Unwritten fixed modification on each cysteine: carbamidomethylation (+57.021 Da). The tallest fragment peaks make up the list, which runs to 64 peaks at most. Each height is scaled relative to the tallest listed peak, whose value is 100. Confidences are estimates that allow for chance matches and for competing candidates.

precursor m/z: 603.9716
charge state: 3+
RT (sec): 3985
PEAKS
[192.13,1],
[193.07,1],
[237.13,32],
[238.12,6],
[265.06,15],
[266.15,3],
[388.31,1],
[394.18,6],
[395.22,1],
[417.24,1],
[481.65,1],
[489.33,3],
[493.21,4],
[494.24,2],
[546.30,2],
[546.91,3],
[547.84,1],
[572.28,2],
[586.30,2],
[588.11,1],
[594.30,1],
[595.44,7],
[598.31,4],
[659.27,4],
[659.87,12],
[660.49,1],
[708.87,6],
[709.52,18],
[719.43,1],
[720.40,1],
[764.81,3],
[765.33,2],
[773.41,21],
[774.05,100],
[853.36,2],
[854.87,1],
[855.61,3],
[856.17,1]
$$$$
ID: TYEVLIEETKDTPSGK
Match probability: 99%
Not ruled out: n/a
Explained intensity: 35% | Backbone bonds with an ion: 4 of 15 | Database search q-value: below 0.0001 | Taxon: Prymnesium parvum | Measured neutral mass: 1808.893 Da | Order not shown by the fragments: T1-Y2, E7-K16
Matched peaks: 237.13 (a2); 265.06 (b2); 394.18 (b3); 395.22 (b3+i); 493.21 (b4); 494.24 (b4+i); 546.30 (y10^2); 586.30 (y6-H2O); 598.31 (p-H2O^3); 659.27 (y12^2); 708.87 (y13^2); 773.41 (y14^2)

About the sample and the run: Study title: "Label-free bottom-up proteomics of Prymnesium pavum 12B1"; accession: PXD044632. Sample species: Prymnesium parvum. Experimental condition: strain: 12B1; material: lyophilized cell pellet; extract: tryptic peptides (urea/SDS lysate). Protein digestion was performed with trypsin. Spectra were acquired by CID fragmentation; the instrument was Orbitrap Fusion. Fragment m/z values are accurate only to about 0.5.